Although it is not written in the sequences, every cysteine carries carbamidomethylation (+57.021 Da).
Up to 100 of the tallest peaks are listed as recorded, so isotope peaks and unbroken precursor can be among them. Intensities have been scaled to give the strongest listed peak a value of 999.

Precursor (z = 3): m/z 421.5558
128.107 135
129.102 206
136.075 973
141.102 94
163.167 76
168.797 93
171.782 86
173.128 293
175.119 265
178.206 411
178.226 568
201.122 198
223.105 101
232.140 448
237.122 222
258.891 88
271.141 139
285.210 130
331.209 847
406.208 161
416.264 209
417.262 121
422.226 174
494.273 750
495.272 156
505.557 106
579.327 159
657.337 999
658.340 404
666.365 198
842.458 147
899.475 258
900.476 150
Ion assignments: [(136.075, "imm Y"), (173.128, "a(2)"), (175.119, "y(1)"), (201.122, "b(2)"), (232.140, "y(2)"), (331.209, "y(3)"), (406.208, "internal YK(gg)"), (494.273, "y(4)"), (495.272, "y(4) isotope"), (657.337, "y(5)"), (658.340, "y(5) isotope"), (899.475, "y(6)"), (900.476, "y(6) isotope")]
Peptide: VTYK(gg)YYVGR
Estimated confidence: 99%
Could also be: none in contention
Mods: a diglycine remnant of ubiquitin on K4
Elemental formula: C59H87N15O16
Calculated monoisotopic mass: 1261.6455 Da
Mass error: +0.0 ppm
Explained intensity: 63%
From protein: PCI domain-containing protein 2 (PCID2, Q5JVF3)
Species: Homo sapiens
Precursor neutral mass: 1261.646 Da
Stretches of unproven order: V1-T2

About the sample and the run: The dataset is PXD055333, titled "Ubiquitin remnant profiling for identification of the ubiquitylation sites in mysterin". Biological source: Homo sapiens. Experimental condition: strain: HEK293T; material: cells; extract: K-ε-GG ubiquitin remnant peptide enrichment. The sample was digested using trypsin. MS/MS on Orbitrap Fusion Lumos, fragmentation by HCD.